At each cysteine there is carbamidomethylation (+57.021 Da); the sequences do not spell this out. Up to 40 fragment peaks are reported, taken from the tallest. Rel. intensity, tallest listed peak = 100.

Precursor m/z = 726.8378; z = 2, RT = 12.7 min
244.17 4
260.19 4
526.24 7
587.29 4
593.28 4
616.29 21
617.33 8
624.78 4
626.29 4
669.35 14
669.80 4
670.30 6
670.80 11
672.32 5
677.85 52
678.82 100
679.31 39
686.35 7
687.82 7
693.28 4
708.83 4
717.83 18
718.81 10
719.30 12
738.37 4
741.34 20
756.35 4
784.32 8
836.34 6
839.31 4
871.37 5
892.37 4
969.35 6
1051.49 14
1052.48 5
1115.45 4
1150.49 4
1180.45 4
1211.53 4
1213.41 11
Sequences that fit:
1. SNSISKS[Phospho]PGPSSPK, probability 0.90
Calculated mass: 1451.6657 Da | Mass error: -3.2 ppm | Bond coverage: 5 of 13 | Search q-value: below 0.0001 | From protein: LIM domain kinase 2 (LIMK2, P53671) | Taxon: Homo sapiens | Measured neutral mass: 1451.661 Da
Annotated peaks: {"244.17": "y2", "669.35": "y7", "836.34": "y8", "1051.49": "y10", "526.24": "y10++", "626.29": "y12++", "617.33": "b6", "784.32": "b7", "738.37": "y8-H3PO4", "686.35": "b7-H3PO4", "677.85": "p-H3PO4++", "717.83": "p-H2O++"}

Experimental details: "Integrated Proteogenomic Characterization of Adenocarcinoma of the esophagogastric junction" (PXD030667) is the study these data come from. This sample is of Homo sapiens origin. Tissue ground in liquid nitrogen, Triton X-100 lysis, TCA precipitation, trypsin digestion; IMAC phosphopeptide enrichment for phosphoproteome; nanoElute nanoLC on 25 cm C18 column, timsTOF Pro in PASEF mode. Protein digestion was performed with trypsin.